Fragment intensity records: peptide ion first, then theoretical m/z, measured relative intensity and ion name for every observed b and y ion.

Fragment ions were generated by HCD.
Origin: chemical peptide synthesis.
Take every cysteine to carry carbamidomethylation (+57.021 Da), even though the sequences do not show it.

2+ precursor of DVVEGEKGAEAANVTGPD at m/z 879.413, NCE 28
'134.04': 1 y(1)
'215.10': 9 b(2)
'231.10': 100 y(2)
'288.12': 57 y(3)
'314.17': 7 b(3)
'389.17': 41 y(4)
'443.21': 4 b(4)
'443.22': 4 b(9)++
'488.24': 6 y(5)
'500.24': 1 b(5)
'507.74': 1 b(10)++
'543.26': 5 b(11)++
'578.78': 5 b(12)++
'602.28': 4 y(6)
'629.28': 4 b(6)
'635.80': 9 b(13)++
'658.31': 1 y(14)++
'673.32': 3 y(7)
'685.33': 9 b(14)++
'722.83': 1 y(15)++
'735.86': 6 b(15)++
'744.35': 2 y(8)
'757.37': 2 b(7)
'764.37': 2 b(16)++
'772.37': 2 y(16)++
'812.89': 1 b(17)++
'814.39': 2 b(8)
'873.39': 1 y(9)
'885.43': 5 b(9)
'1001.45': 1 y(11)
'1014.47': 8 b(10)
'1085.51': 8 b(11)
'1129.55': 2 y(12)
'1156.55': 9 b(12)
'1258.59': 1 y(13)
'1270.59': 10 b(13)
'1315.61': 3 y(14)
'1369.66': 14 b(14)
'1444.66': 2 y(15)
'1470.71': 11 b(15)
'1527.73': 9 b(16)
'1543.72': 1 y(16)

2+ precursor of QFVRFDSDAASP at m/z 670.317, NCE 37
'116.07': 100 y(1)
'203.10': 53 y(2)
'276.13': 4 b(2)
'375.20': 2 b(3)
'440.72': 1 b(7)++
'498.23': 8 b(8)++
'531.30': 4 b(4)
'533.75': 3 b(9)++
'678.37': 1 b(5)
'793.40': 13 b(6)
'880.43': 2 b(7)
'965.43': 1 y(9)
'995.46': 57 b(8)
'1064.50': 1 y(10)
'1066.50': 20 b(9)
'1137.53': 13 b(10)
'1224.56': 6 b(11)

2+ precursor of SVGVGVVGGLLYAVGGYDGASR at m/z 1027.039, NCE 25
'175.12': 9 y(1)
'187.11': 6 b(2)
'244.13': 17 b(3)
'262.15': 9 y(2)
'343.20': 19 b(4)
'390.21': 24 y(4)
'400.22': 16 b(5)
'499.29': 36 b(6)
'505.24': 13 y(5)
'598.36': 22 b(7)
'655.38': 6 b(8)
'668.30': 8 y(6)
'712.40': 10 b(9)
'725.32': 20 y(7)
'777.90': 8 y(16)++
'782.34': 100 y(8)
'825.48': 19 b(10)
'881.41': 51 y(9)
'905.48': 8 y(19)++
'933.99': 19 y(20)++
'938.57': 13 b(11)
'952.45': 64 y(10)
'1101.63': 9 b(12)
'1115.51': 65 y(11)
'1172.67': 10 b(13)
'1228.60': 47 y(12)
'1271.74': 9 b(14)
'1341.68': 12 y(13)
'1398.70': 36 y(14)
'1455.72': 96 y(15)
'1554.79': 53 y(16)
'1710.88': 19 y(18)

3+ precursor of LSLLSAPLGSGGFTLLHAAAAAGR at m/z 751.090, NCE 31
'175.12': 1 y(1)
'201.12': 11 b(2)
'232.14': 2 y(2)
'303.18': 3 y(3)
'314.21': 16 b(3)
'362.70': 2 y(8)++
'374.21': 4 y(4)
'419.24': 1 y(9)++
'427.29': 3 b(4)
'445.25': 4 y(5)
'475.78': 1 y(10)++
'514.32': 2 b(5)
'516.29': 7 y(6)
'526.30': 1 y(11)++
'585.36': 4 b(6)
'587.33': 10 y(7)
'599.84': 1 y(12)++
'628.35': 1 y(13)++
'656.86': 4 y(14)++
'700.38': 5 y(15)++
'724.38': 14 y(8)
'728.89': 18 y(16)++
'785.43': 7 y(17)++
'833.95': 100 y(18)++
'837.47': 8 y(9)
'869.47': 15 y(19)++
'912.99': 18 y(20)++
'950.55': 3 y(10)
'969.53': 5 y(21)++
'1026.07': 1 y(22)++
'1051.60': 5 y(11)
'1053.59': 1 b(12)
'1198.67': 1 y(12)
'1255.69': 2 y(13)
'1312.71': 3 y(14)
'1399.74': 1 y(15)
'1456.77': 3 y(16)
'1569.85': 1 y(17)
'1666.90': 1 y(18)

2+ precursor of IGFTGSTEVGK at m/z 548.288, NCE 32
'147.11': 6 y(1)
'171.11': 41 b(2)
'204.13': 32 y(2)
'303.20': 27 y(3)
'318.18': 16 b(3)
'389.70': 4 y(8)++
'419.23': 7 b(4)
'432.25': 9 y(4)
'463.23': 8 y(9)++
'491.75': 1 y(10)++
'533.29': 11 y(5)
'620.33': 17 y(6)
'677.35': 100 y(7)
'778.39': 94 y(8)
'793.37': 1 b(8)
'892.44': 1 b(9)
'925.46': 27 y(9)
'982.48': 86 y(10)

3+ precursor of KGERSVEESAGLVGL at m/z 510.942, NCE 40
'132.10': 100 y(1)
'189.12': 74 y(2)
'288.19': 7 y(3)
'329.19': 4 b(6)++
'458.23': 8 b(8)++
'501.75': 13 b(9)++
'537.26': 13 b(10)++
'565.78': 51 b(11)++
'608.83': 14 y(12)++
'622.32': 8 b(12)++
'657.37': 4 b(6)
'700.36': 3 b(14)++
'745.41': 4 y(8)
'786.41': 9 b(7)
'915.45': 10 b(8)
'1130.54': 37 b(11)
'1216.65': 7 y(12)
'1243.63': 7 b(12)

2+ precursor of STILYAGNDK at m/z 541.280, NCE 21
'147.11': 1 y(1)
'189.09': 25 b(2)
'262.14': 2 y(2)
'302.17': 39 b(3)
'334.16': 1 y(6)++
'376.18': 2 y(3)
'390.70': 2 y(7)++
'415.26': 29 b(4)
'433.20': 22 y(4)
'447.24': 32 y(8)++
'497.76': 2 y(9)++
'504.24': 38 y(5)
'578.32': 7 b(5)
'649.36': 3 b(6)
'667.30': 100 y(6)
'706.38': 1 b(7)
'780.39': 78 y(7)
'820.42': 1 b(8)
'893.47': 36 y(8)
'935.45': 1 b(9)
'994.52': 1 y(9)

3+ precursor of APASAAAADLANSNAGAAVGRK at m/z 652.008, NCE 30
'147.11': 29 y(1)
'169.10': 85 b(2)
'240.13': 44 b(3)
'327.17': 41 b(4)
'360.24': 29 y(3)
'398.20': 31 b(5)
'459.30': 17 y(4)
'465.76': 13 y(10)++
'469.24': 30 b(6)
'522.78': 10 y(11)++
'530.34': 22 y(5)
'540.28': 14 b(7)
'558.30': 20 y(12)++
'614.84': 15 y(13)++
'658.40': 58 y(7)
'672.35': 33 y(14)++
'707.87': 30 y(15)++
'726.34': 31 b(9)
'729.44': 19 y(8)
'743.39': 78 y(16)++
'778.91': 83 y(17)++
'814.43': 50 y(18)++
'839.43': 17 b(10)
'843.48': 20 y(9)
'857.95': 88 y(19)++
'893.46': 100 y(20)++
'1044.55': 16 y(11)
'1115.59': 16 y(12)